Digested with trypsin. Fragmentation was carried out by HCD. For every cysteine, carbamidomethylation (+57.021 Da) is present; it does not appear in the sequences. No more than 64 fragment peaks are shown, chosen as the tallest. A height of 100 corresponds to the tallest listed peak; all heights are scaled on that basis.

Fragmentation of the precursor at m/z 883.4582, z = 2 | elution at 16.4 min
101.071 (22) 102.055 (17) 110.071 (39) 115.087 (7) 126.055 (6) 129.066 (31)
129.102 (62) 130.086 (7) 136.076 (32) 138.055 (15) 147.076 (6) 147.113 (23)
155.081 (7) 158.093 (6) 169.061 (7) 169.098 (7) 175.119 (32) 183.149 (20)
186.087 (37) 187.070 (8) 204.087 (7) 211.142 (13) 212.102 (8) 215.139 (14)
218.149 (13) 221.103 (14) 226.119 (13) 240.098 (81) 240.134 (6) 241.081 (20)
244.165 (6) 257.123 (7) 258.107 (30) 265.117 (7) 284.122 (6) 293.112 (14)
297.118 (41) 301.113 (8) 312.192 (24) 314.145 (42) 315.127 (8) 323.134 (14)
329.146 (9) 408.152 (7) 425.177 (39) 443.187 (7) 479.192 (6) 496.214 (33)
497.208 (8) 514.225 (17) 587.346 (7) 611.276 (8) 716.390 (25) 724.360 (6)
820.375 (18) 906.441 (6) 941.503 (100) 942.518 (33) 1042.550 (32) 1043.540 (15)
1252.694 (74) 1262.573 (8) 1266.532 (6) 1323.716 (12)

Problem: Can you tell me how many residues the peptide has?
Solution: 17 residues.

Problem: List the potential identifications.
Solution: EQGQAPITPQQ[Deamidated]GQALAK (high) / EQGQAPITPQQGQ[Deamidated]ALAK (very low)
Localization is not certain.

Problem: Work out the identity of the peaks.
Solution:
imm(Q): 101.071
a1: 102.055
y1-18: 129.102
y1-17: 130.086
y1: 147.113
internal-QG-28: 158.093
internal-AP: 169.098
internal-PI-28: 183.149
internal-QG: 186.087
internal-Q[Deamidated]G: 187.070
internal-PI: 211.142
internal-IT: 215.139
y2: 218.149
internal-PQ: 226.119
b2-18: 240.098
b2-17: 241.081
internal-GQA: 257.123
b2: 258.107
b3-18: 297.118
internal-PIT: 312.192
internal-QGQ: 314.145
b3: 315.127
b4-18: 425.177
b4: 443.187
b5-18: 496.214
b5: 514.225
y6: 587.346
b6: 611.276
y7: 716.390
b7: 724.360
y9: 941.503
y10: 1042.550
y12: 1252.694
y13: 1323.716

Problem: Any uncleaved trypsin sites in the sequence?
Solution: None present.